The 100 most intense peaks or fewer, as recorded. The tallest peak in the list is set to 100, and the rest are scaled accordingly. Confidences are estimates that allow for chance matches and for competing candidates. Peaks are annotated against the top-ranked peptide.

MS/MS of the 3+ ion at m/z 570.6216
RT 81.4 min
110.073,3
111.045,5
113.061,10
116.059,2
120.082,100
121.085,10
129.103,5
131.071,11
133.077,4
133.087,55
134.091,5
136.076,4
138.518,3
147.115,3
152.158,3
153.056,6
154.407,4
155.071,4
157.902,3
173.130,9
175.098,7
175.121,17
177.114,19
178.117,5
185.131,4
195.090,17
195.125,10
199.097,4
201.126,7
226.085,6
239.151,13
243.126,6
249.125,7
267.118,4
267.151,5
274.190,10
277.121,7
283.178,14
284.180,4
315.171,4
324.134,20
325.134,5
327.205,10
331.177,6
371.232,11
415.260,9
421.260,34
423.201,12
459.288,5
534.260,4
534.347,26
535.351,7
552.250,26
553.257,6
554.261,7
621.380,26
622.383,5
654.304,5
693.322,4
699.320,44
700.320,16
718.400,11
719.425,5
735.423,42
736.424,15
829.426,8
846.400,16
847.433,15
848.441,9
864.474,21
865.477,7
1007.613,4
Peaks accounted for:
* 175.121 = y1
* 274.190 = y2
* 421.260 = y3
* 534.347 = y4
* 621.380 = y5
* 735.423 = y6
* 864.474 = y7
* 195.090 = b2
* 324.134 = b3
* 423.201 = b4
* 552.250 = b5
* 699.320 = b6
* 718.400 = y6-NH3
* 847.433 = y7-NH3
* 173.130 = int SL-CO
* 201.126 = int SL
* 249.125 = int EF-CO
* 277.121 = int EF
* 315.171 = int NSL
* 110.073 = immonium H
* 120.082 = immonium F
* 121.085 = immonium F isotope
* 325.134 = b3 isotope
* 535.351 = y4 isotope
* 553.257 = b5 isotope
* 622.383 = y5 isotope
* 700.320 = b6 isotope
* 736.424 = y6 isotope
* 848.441 = y7-NH3 isotope
* 865.477 = y7 isotope
Likeliest peptide: GHEVEFFENSLFVR
P(correct): 99%
Not ruled out: none
Molecular formula: C79H112N20O23

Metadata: Digest: trypsin. The peptide ions were fragmented by HCD; the mass spectrometer was Orbitrap Fusion.